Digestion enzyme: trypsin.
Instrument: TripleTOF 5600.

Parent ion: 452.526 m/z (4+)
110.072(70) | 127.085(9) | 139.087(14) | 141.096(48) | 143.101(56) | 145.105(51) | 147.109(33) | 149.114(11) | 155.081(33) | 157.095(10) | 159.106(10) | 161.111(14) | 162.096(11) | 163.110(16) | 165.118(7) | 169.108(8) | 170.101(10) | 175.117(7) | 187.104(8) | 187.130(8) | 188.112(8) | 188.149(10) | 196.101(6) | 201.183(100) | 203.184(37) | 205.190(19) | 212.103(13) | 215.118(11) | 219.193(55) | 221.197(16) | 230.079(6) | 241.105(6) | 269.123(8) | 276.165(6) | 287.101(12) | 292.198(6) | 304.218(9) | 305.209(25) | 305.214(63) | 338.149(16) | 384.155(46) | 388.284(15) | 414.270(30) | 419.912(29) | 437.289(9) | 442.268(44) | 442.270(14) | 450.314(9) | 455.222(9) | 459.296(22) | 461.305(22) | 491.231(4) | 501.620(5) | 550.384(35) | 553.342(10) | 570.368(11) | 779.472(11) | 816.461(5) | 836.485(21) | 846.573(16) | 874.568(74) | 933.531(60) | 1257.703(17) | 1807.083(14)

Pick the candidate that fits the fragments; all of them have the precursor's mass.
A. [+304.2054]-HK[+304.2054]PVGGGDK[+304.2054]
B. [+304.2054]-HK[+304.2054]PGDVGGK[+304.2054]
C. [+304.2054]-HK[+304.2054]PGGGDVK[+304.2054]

Answer: C, [+304.2054]-HK[+304.2054]PGGGDVK[+304.2054].

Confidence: very likely, 90%
Annotated peaks: 874.568 b(2), 110.072 immonium H, 305.214 tag ion, 933.531 y(7), 550.384 y(2), 414.270 a(1), 419.912 b(7)^3+, 836.485 y(6), 1257.703 b(7), 846.573 a(2), 442.270 b(1), 212.103 int. PGG, 287.101 int. GGGD, 779.472 y(5), 269.123 int. PGGG, 230.079 int. GGD, 292.198 b(2)^3+